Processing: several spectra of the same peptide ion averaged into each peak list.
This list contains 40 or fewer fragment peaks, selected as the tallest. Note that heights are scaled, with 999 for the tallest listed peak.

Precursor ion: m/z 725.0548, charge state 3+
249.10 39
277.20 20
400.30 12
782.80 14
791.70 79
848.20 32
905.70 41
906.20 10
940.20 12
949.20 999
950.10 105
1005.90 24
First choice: YISDIQEIINEINLDKPR
Reliability: highly likely
Competing matches: none found
Mods: none; Elemental formula: C96H157N25O32; Monoisotopic mass: 2172.1426 Da; Source protein: Phospholipid:diacylglycerol acyltransferase (plh1, O94680); Position in protein: 614-631; Species: Schizosaccharomyces pombe
Fragment ions: 400.30 [y3]; 791.70 [y13(2+)]; 848.20 [y14(2+)]; 905.70 [y15(2+)]; 949.20 [y16(2+)]; 1005.90 [y17(2+)]; 277.20 [b2]; 249.10 [a2]

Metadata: Sample origin: Schizosaccharomyces pombe. Method used for fragmentation: CID. Fragment m/z values are accurate only to about 0.5.